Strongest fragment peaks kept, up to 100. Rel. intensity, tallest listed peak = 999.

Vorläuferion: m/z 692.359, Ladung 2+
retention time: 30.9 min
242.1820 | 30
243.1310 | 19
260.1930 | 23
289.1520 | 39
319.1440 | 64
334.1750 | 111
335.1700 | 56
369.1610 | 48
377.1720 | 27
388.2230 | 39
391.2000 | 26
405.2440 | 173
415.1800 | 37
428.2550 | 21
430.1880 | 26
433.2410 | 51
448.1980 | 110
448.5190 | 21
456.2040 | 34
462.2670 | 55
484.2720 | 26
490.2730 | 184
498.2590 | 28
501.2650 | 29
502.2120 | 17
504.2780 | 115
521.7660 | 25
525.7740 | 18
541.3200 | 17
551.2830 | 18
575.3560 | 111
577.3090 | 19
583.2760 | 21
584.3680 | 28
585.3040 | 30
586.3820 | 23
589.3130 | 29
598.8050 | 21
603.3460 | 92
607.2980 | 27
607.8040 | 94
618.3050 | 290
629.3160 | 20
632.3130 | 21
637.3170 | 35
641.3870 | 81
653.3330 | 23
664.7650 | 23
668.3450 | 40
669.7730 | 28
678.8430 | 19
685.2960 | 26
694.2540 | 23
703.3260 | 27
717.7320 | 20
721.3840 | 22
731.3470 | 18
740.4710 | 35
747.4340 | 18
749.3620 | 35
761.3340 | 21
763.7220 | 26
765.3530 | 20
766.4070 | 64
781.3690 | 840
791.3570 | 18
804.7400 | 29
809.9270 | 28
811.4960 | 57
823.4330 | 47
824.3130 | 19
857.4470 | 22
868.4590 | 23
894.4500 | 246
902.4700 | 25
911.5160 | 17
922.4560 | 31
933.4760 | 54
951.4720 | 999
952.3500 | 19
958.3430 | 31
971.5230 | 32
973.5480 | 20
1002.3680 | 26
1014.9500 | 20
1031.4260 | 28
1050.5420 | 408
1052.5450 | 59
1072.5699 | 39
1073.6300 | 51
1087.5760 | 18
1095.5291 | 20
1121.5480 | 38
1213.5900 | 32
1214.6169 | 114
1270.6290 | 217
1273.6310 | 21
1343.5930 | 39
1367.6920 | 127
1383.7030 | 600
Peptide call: IGYVGIYGIEDGK - very high, 99%
Modified residues: none; Calculated monoisotopic mass: 1382.7082 Da; Cleavages seen: 9 of 12; Organism: Periconia digitata; Measured neutral mass: 1382.703 Da
Fragment matches:
243.1310	int(IE)
334.1750	b3
405.2440	a4
415.1800	int(GIED)
430.1880	y4-H2O
433.2410	b4
448.1980	y4
525.7740	y10++
603.3460	b6
607.2980	y11++
618.3050	y6
766.4070	b7
781.3690	y7
823.4330	b8
894.4500	y8
951.4720	y9
1050.5420	y10
1213.5900	y11
1270.6290	y12
1383.7030	parent

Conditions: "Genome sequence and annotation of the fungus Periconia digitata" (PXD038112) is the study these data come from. The specimen is from Periconia digitata. Recorded for this sample: strain: Y3 (CNCM I-4278); material: mycelium. The protein sample was treated with trypsin for digestion. The data come from timsTOF Pro.